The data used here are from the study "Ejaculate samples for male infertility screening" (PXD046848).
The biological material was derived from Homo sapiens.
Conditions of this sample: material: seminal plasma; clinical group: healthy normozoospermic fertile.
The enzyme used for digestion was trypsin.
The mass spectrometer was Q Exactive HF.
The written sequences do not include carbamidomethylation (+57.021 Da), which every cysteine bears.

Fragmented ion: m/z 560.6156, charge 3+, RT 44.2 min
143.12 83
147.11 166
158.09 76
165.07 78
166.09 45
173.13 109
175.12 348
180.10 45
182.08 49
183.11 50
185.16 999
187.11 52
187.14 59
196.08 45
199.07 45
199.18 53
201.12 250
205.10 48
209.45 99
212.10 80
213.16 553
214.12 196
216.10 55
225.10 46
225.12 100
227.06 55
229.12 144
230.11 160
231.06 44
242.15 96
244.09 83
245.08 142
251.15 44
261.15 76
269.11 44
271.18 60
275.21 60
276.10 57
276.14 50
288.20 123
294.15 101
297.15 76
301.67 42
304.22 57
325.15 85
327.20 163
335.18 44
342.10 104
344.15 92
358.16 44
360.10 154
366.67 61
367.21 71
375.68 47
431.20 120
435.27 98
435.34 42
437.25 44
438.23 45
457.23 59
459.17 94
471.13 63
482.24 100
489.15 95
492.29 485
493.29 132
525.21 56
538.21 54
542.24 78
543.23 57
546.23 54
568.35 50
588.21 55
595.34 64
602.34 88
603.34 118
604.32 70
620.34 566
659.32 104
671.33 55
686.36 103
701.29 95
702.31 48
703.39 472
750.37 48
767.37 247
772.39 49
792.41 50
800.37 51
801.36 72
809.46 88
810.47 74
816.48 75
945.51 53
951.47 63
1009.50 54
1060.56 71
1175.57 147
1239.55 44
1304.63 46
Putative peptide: VLVEDDEIM[Oxidation]QGFIR
Estimated probability: 99%
PTMs: oxidation on M9
Chemical formula: C73H118N18O25S
Precursor error: +0.8 ppm
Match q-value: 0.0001
Protein's organism: Homo sapiens
Precursor neutral mass: 1678.825 Da
Fragment annotation: 175.12 is y1; 288.20 is y2; 435.27 is y3; 492.29 is y4; 620.34 is y5; 767.37 is y6; 1009.50 is y8; 1239.55 is y10; 213.16 is b2; 671.33 is b6; 800.37 is b7; 158.09 is y1-NH3; 271.18 is y2-NH3; 603.34 is y5-NH3; 703.39 is y6-CH4SO; 750.37 is y6-NH3; 375.68 is y6-NH3++; 816.48 is y7-CH4SO; 945.51 is y8-CH4SO; 1175.57 is y10-CH4SO; 185.16 is a2; 358.16 is internal-DEI; 360.10 is internal-EDD; 457.23 is internal-LVED; 459.17 is internal-VEDD